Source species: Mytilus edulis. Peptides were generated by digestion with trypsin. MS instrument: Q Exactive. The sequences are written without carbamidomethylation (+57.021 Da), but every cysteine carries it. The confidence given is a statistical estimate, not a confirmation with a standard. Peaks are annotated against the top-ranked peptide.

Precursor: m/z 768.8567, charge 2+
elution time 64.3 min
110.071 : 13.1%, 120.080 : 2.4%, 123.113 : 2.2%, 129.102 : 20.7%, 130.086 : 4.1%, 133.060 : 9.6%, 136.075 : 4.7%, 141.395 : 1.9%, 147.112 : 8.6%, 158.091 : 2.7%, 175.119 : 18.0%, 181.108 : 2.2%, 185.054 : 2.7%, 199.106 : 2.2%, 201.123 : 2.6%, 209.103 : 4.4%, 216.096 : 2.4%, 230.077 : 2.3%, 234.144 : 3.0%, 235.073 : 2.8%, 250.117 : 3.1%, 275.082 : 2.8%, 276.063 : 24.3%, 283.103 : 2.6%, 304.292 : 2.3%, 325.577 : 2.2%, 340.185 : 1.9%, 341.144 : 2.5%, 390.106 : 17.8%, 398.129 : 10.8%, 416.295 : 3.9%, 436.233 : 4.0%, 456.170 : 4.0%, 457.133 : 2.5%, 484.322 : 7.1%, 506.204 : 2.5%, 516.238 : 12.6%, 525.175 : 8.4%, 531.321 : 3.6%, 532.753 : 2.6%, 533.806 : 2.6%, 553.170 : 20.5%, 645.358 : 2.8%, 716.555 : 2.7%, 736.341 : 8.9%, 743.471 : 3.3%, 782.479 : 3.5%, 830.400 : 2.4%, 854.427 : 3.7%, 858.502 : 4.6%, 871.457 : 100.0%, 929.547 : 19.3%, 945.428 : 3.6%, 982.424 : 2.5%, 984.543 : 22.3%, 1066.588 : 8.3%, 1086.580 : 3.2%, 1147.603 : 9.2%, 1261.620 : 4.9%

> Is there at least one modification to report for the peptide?
None to report.

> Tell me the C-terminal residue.
R, arginine.

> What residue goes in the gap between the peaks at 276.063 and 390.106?
They sit 114.043 apart, and that matches asparagine (N) (residue mass 114.043).

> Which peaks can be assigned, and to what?
y1 +R	175.119
y3 +LK	416.295
y4 +D	531.321
y5 +N	645.358
y7 +PE	871.457
y7^2	436.233
y8 +L	984.543
y9 +Y	1147.603
b2 +DC	276.063
b3 +N	390.106
b4 +Y	553.170
y1-NH3	158.091
y7-NH3	854.427
a4	525.175
int. ND	230.077
int. LPE	340.185
int. PEN	341.144
int. PEND	456.170
imm Y	136.075

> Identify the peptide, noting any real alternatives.
* DCNYLPENDLKR, very high

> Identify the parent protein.
Serine/threonine-protein phosphatase (MEDL_33819, A0A8S3SQM5), residues 35 to 46.

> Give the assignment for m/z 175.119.
The peak at m/z 175.119 comes from y1, that is, the last residue (R), charge 1+.